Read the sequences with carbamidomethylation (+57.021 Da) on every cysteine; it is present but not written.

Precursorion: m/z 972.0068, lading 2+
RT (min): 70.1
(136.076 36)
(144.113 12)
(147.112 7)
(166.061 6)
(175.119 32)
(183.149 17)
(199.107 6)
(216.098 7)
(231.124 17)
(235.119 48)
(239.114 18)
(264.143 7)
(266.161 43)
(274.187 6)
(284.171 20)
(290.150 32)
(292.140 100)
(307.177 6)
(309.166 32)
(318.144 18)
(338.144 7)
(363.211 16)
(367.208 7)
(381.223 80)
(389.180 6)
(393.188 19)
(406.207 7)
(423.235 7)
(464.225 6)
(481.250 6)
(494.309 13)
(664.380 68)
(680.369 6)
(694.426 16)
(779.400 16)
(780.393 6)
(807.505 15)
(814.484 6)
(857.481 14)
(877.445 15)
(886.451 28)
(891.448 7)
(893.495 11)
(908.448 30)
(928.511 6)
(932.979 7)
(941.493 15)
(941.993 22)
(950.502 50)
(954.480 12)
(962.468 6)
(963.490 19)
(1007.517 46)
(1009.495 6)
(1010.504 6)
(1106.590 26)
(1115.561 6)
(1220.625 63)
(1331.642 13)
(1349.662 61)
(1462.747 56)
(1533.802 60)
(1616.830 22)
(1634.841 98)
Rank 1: K[Carbamyl]HTALENVVEDYAGVVR
Confidence: very likely, 85%
PTMs: carbamylation on K1
Formula: C84H135N25O28
Calculated mass: 1941.9908 Da
Mass error: +4.2 ppm
Order taken from the database: Y12-V15
Peaks accounted for: y1 = 175.119, y2 = 274.187, y6 = 664.380, y7 = 779.400, y8 = 908.448, y9 = 1007.517, y10 = 1106.590, y11 = 1220.625, y12 = 1349.662, y13 = 1462.747, y14 = 1533.802, y15 = 1634.841, y16²⁺ = 886.451, b2 = 309.166, b4 = 481.250, y12-H2O = 1331.642, y15-H2O = 1616.830, y16-H2O²⁺ = 877.445, b2-NH3 = 292.140, b3-NH3 = 393.188, b4-NH3 = 464.225, a1 = 144.113, precursor-NH3²⁺ = 963.490, internal HT = 239.114, internal HTAL = 423.235, Y immonium = 136.076

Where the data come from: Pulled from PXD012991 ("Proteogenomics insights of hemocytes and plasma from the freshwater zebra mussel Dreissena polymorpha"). organism=Dreissena polymorpha. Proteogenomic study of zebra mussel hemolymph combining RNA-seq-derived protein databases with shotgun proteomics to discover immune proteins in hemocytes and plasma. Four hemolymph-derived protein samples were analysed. Proteolysis: trypsin. Data acquired on Q Exactive.